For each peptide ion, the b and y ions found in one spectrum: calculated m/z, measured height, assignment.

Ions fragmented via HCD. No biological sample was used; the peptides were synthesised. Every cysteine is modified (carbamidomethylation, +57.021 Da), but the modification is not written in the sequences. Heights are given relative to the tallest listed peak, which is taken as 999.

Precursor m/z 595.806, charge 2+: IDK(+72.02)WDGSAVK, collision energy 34
x=147.113 | ab=421 | annotation=y1
x=229.118 | ab=327 | annotation=b2
x=246.181 | ab=141 | annotation=y2
x=317.218 | ab=137 | annotation=y3
x=404.250 | ab=71 | annotation=y4
x=429.234 | ab=361 | annotation=b3
x=461.272 | ab=484 | annotation=y5
x=481.751 | ab=168 | annotation=y8++
x=576.299 | ab=581 | annotation=y6
x=615.314 | ab=21 | annotation=b4
x=730.341 | ab=20 | annotation=b5
x=762.378 | ab=999 | annotation=y7
x=962.494 | ab=410 | annotation=y8
x=1077.521 | ab=719 | annotation=y9

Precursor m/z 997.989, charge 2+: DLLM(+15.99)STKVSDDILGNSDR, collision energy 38
x=175.119 | ab=549 | annotation=y1
x=229.118 | ab=999 | annotation=b2
x=290.146 | ab=70 | annotation=y2
x=342.202 | ab=549 | annotation=b3
x=377.178 | ab=40 | annotation=y3
x=489.238 | ab=130 | annotation=b4
x=491.221 | ab=60 | annotation=y4
x=548.242 | ab=370 | annotation=y5
x=661.326 | ab=220 | annotation=y6
x=774.410 | ab=629 | annotation=y7
x=889.437 | ab=460 | annotation=y8
x=1004.464 | ab=150 | annotation=y9
x=1091.496 | ab=789 | annotation=y10
x=1190.565 | ab=559 | annotation=y11
x=1318.660 | ab=220 | annotation=y12
x=1506.740 | ab=100 | annotation=y14

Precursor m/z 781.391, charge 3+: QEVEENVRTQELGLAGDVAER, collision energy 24
x=258.108 | ab=363 | annotation=b2
x=357.177 | ab=182 | annotation=b3
x=375.199 | ab=45 | annotation=y3
x=415.722 | ab=45 | annotation=y8++
x=474.267 | ab=136 | annotation=y4
x=500.775 | ab=45 | annotation=y10++
x=589.294 | ab=136 | annotation=y5
x=646.315 | ab=999 | annotation=y6
x=671.815 | ab=182 | annotation=b11++
x=717.353 | ab=818 | annotation=y7
x=728.357 | ab=227 | annotation=b12++
x=756.868 | ab=182 | annotation=b13++
x=757.900 | ab=318 | annotation=y14++
x=807.434 | ab=136 | annotation=y15++
x=813.410 | ab=182 | annotation=b14++
x=830.437 | ab=227 | annotation=y8
x=848.929 | ab=182 | annotation=b15++
x=864.455 | ab=227 | annotation=y16++
x=887.458 | ab=681 | annotation=y9
x=928.977 | ab=272 | annotation=y17++
x=993.498 | ab=545 | annotation=y18++
x=1000.542 | ab=136 | annotation=y10
x=1043.032 | ab=545 | annotation=y19++
x=1107.553 | ab=45 | annotation=y20++
x=1129.585 | ab=91 | annotation=y11

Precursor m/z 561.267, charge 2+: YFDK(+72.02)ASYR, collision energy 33
x=175.119 | ab=75 | annotation=y1
x=311.139 | ab=57 | annotation=b2
x=338.182 | ab=37 | annotation=y2
x=348.687 | ab=18 | annotation=y5++
x=406.201 | ab=12 | annotation=y6++
x=425.214 | ab=144 | annotation=y3
x=426.166 | ab=31 | annotation=b3
x=474.211 | ab=10 | annotation=b7++
x=479.735 | ab=27 | annotation=y7++
x=496.251 | ab=295 | annotation=y4
x=626.282 | ab=6 | annotation=b4
x=696.367 | ab=350 | annotation=y5
x=784.351 | ab=2 | annotation=b6
x=811.394 | ab=999 | annotation=y6
x=958.463 | ab=342 | annotation=y7

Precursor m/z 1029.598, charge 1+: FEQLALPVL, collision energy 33
x=231.170 | ab=70 | annotation=y2
x=277.118 | ab=529 | annotation=b2
x=328.223 | ab=450 | annotation=y3
x=405.177 | ab=999 | annotation=b3
x=441.307 | ab=180 | annotation=y4
x=518.261 | ab=350 | annotation=b4
x=589.298 | ab=420 | annotation=b5
x=702.382 | ab=80 | annotation=b6